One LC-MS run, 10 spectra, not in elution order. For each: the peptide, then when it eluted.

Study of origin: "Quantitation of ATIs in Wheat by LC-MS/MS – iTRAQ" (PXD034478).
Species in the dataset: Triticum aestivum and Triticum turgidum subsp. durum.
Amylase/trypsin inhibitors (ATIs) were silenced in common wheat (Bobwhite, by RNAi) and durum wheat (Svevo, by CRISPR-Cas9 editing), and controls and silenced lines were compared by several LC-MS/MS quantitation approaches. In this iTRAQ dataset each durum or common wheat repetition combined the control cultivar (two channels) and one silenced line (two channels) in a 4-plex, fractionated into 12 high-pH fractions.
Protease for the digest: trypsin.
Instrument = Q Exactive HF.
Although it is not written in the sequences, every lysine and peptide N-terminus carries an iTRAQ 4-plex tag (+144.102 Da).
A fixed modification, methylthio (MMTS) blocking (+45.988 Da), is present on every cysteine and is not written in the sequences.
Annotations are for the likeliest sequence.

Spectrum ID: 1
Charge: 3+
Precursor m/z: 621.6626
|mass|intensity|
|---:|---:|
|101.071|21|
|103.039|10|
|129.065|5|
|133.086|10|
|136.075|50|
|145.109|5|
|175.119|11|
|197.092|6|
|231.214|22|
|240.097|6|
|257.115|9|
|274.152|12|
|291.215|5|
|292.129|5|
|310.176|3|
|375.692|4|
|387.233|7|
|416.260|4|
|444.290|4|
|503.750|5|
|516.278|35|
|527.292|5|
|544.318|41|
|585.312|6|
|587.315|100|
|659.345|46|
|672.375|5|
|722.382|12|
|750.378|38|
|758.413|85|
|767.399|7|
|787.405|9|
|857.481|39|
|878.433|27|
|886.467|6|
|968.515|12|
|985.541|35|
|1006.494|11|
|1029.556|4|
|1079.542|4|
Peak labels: y1 +R = 175.119, y3 +QL = 416.260, y4 +Q = 544.318, y5 +D = 659.345, y6 +V = 758.413, y7 +V = 857.481, y8 +Q = 985.541, b1 +E = 274.152, b2 +L = 387.233, b3 +E = 516.278, b4 +A = 587.315, b5 +Y = 750.378, b6 +Q = 878.433, b7 +Q = 1006.494, y4-NH3 = 527.292, y8-NH3 = 968.515, a5 = 722.382, internal YQ = 292.129, imm. Q = 101.071, imm. Y = 136.075, tag ion = 145.109
Peptide: ELEAYQQVVDQQLR (99%)
RT: 52.8 min

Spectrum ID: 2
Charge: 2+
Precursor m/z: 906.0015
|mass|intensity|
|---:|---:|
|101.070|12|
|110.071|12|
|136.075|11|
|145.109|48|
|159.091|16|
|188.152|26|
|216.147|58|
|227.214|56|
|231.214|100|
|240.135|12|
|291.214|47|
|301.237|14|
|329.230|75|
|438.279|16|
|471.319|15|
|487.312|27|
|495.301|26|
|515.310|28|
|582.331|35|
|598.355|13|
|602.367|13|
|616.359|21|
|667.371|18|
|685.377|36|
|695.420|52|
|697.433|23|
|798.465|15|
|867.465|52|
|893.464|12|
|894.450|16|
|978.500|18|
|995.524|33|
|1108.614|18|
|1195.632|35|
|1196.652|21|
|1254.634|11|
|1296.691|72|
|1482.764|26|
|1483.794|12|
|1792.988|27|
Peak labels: y1 +K = 291.214, y2 +F = 438.279, y3 +G = 495.301, y4 +S = 582.331, y5 +L = 695.420, y7 +GD = 867.465, y8 +Q = 995.524, y9 +I = 1108.614, y10 +S = 1195.632, y11 +T = 1296.691, y12 +W = 1482.764, b1 +A = 216.147, b2 +I = 329.230, b3 +W = 515.310, b4 +T = 616.359, y8-NH3 = 978.500, b4-H2O = 598.355, b5-H2O = 685.377, b6-H2O = 798.465, a1 = 188.152, a2 = 301.237, a3 = 487.312, imm. Q = 101.070, imm. W = 159.091, tag ion = 145.109
Peptide: AIWTSIQGDLSGFK (99%)
RT: 72.0 min

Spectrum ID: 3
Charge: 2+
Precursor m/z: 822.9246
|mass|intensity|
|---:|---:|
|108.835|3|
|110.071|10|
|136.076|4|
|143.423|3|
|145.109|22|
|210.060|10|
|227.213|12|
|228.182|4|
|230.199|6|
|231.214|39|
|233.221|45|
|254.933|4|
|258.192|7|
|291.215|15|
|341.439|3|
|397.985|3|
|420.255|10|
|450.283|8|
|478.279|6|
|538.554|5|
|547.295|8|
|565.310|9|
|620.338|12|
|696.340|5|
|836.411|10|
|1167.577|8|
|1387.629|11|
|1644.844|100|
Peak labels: y1 +K = 291.215, y2 +E = 420.255, y4 +AE = 620.338, y6 +TD = 836.411, y9 +SMI = 1167.577, y11 +GY = 1387.629, b1 +I = 258.192, b3 +GY = 478.279, b4 +S = 565.310, b5 +M = 696.340, b4-H2O = 547.295, a1 = 230.199, a3 = 450.283, parent = 1644.844, imm. Y = 136.076, tag ion = 145.109
Peptide: IGYSMITDAEEK (99%)
RT: 42.9 min

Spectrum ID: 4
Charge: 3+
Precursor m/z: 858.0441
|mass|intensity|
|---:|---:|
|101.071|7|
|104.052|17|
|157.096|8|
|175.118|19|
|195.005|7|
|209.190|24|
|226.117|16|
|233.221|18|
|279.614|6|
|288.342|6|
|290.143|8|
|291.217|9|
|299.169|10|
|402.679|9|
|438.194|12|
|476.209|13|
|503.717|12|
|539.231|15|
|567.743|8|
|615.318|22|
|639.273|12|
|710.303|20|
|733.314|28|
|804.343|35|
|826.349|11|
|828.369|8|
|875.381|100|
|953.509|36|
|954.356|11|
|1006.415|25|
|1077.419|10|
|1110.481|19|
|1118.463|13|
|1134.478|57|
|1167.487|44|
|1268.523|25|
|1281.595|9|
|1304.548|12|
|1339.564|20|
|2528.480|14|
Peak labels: y1 +R = 175.118, y2 +D = 290.143, y4 +GE = 476.209, y5 +Y = 639.273, y6 +A = 710.303, y8 +ED = 954.356, y10 +GV = 1110.481, y11 +G = 1167.487, y12 +T = 1268.523, y13 +A = 1339.564, b6 = 733.314, b7 +A = 804.343, b8 +A = 875.381, b9 +M = 1006.415, b11 +AG = 1134.478, internal GV = 157.096, internal AGVA = 299.169, imm. M = 104.052
Peptide: SGEEADAAMAGVATGGVEDAYGEDR (99%)
RT: 45.9 min

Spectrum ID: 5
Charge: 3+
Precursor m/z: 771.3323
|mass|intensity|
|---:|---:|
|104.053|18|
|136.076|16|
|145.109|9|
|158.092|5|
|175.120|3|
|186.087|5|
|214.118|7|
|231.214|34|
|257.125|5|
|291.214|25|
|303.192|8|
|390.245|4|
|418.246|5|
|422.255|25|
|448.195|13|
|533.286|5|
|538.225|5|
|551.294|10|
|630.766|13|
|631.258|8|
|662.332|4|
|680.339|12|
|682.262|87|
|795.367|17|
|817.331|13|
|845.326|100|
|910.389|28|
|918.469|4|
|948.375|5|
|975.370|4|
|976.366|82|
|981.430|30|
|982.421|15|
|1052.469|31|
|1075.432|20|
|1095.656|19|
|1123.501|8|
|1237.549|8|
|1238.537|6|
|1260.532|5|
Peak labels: y1 +K = 291.214, y2 +M = 422.255, y3 +E = 551.294, y4 +E = 680.339, y5 +D = 795.367, y6 +D = 910.389, y7 +A = 981.430, y8 +A = 1052.469, y9 +A = 1123.501, y10 +N = 1237.549, b3 +SSV = 418.246, b5 +CD = 682.262, b6 +Y = 845.326, b7 +M = 976.366, b8 +V = 1075.432, b10 +NA = 1260.532, y3-H2O = 533.286, y4-H2O = 662.332, a3 = 390.245, a6 = 817.331, a7 = 948.375, internal NA-CO = 158.092, internal NA = 186.087, internal VN = 214.118, internal NAA = 257.125, imm. M = 104.053, imm. Y = 136.076, tag ion = 145.109
Peptide: SSVCDYMVNAAADDEEMK (99%)
RT: 65.0 min

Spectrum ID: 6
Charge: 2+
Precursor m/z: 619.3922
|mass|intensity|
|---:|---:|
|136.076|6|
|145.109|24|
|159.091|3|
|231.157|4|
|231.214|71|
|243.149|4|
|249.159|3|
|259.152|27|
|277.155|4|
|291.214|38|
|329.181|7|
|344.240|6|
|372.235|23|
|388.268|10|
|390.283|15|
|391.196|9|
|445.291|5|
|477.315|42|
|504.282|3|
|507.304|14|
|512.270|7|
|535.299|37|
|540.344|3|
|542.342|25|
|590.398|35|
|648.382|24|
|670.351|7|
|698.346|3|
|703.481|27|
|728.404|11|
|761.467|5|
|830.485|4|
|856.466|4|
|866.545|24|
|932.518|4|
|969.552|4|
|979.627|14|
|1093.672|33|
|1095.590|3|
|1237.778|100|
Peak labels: y1 +K = 291.214, y2 +V = 390.283, y3 +S = 477.315, y4 +I = 590.398, y5 +I = 703.481, y6 +Y = 866.545, y7 +L = 979.627, b1 +N = 259.152, b2 +L = 372.235, b3 +Y = 535.299, b4 +I = 648.382, b5 +I = 761.467, b6-H2O = 830.485, a1 = 231.157, a2 = 344.240, a3 = 507.304, parent = 1237.778, internal LY-CO = 249.159, internal LY = 277.155, imm. Y = 136.076, tag ion = 145.109
Peptide: NLYIISVK (99%)
RT: 42.8 min

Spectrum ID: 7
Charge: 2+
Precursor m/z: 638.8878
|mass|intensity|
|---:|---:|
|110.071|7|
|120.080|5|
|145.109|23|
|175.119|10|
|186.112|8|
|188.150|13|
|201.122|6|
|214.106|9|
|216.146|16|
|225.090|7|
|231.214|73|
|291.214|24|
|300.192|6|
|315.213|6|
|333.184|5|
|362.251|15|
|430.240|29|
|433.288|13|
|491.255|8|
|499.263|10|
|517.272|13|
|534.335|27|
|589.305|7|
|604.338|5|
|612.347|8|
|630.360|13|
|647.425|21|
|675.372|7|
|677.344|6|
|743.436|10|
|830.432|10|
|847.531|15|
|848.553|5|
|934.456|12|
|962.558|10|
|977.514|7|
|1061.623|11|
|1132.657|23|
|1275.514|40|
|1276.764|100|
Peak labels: y1 +K = 291.214, y2 +A = 362.251, y3 +A = 433.288, y4 +T = 534.335, y5 +L = 647.425, y7 +SL = 847.531, y8 +D = 962.558, y9 +V = 1061.623, b1 +A = 216.146, b2 +V = 315.213, b3 +D = 430.240, b4 +S = 517.272, b5 +L = 630.360, b6 +L = 743.436, b4-H2O = 499.263, b5-H2O = 612.347, a1 = 188.150, parent = 1276.764, tag ion = 145.109
Peptide: AVDSLLTAAK (99%)
RT: 37.6 min

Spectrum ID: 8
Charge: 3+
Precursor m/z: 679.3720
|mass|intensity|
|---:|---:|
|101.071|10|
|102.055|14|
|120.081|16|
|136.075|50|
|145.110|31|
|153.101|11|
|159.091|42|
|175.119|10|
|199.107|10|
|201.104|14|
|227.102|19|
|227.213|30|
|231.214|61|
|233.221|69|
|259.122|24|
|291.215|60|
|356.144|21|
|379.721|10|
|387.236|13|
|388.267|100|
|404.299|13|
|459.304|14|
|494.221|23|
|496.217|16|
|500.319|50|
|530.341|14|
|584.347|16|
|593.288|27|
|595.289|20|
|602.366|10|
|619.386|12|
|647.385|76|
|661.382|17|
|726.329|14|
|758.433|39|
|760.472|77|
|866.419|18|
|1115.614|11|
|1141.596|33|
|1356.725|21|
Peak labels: y1 +K = 291.215, y2 +P = 388.267, y3 +A = 459.304, y4 +A = 530.341, y5 +M = 661.382, y6 +P = 758.433, y6(2+) = 379.721, b2 +LE = 387.236, b3 +L = 500.319, b4 +F = 647.385, b5 +L = 760.472, b8 +PEE = 1115.614, internal PE-CO = 199.107, internal PE = 227.102, internal PEE = 356.144, imm. E = 102.055, imm. F = 120.081, imm. Y = 136.075, tag ion = 145.110
Peptide: LELFLPEEYPMAAPK (99%)
RT: 72.7 min

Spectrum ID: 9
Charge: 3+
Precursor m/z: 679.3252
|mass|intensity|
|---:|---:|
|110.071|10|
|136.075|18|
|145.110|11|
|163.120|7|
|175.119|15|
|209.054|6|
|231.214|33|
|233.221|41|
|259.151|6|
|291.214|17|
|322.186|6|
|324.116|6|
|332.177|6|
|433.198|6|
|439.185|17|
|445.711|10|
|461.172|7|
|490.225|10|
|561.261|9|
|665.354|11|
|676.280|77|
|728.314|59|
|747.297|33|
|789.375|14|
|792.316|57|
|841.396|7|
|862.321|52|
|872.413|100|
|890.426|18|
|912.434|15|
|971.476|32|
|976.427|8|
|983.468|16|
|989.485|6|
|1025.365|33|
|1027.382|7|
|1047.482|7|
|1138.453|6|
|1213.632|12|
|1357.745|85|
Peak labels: y1 +R = 175.119, y3 +EE = 433.198, y6 +PM(ox)D = 792.316, y8 +AL = 976.427, y9 +A = 1047.482, b3 +ETD = 490.225, b4 +A = 561.261, b5 +D = 676.280, b6 +I = 789.375, b7 +T = 890.426, b8 +V = 989.485, y6-CH4SO = 728.314, y7-CH4SO = 841.396, y8-CH4SO = 912.434, b7-H2O = 872.413, b8-H2O = 971.476, tag ion = 145.110
Peptide: ETDADITVAALPM(ox)DEER (99%)
RT: 41.2 min

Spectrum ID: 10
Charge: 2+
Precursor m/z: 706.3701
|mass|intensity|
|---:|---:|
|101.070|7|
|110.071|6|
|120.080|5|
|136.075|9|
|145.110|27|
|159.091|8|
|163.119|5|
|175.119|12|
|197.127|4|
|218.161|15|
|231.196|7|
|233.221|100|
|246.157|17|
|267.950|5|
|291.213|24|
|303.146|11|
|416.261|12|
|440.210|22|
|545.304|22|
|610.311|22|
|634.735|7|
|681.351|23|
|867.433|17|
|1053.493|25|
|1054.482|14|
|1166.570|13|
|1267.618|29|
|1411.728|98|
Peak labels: y1 +K = 291.213, y2 +C = 440.210, y4 +GL = 610.311, y5 +A = 681.351, y6 +W = 867.433, y8 +GE = 1053.493, y9 +L = 1166.570, b1 +T = 246.157, b3 +LG = 416.261, b4 +E = 545.304, a1 = 218.161, parent = 1411.728, imm. W = 159.091, tag ion = 145.110
Peptide: TLGEWAGLCK (99%)
RT: 60.9 min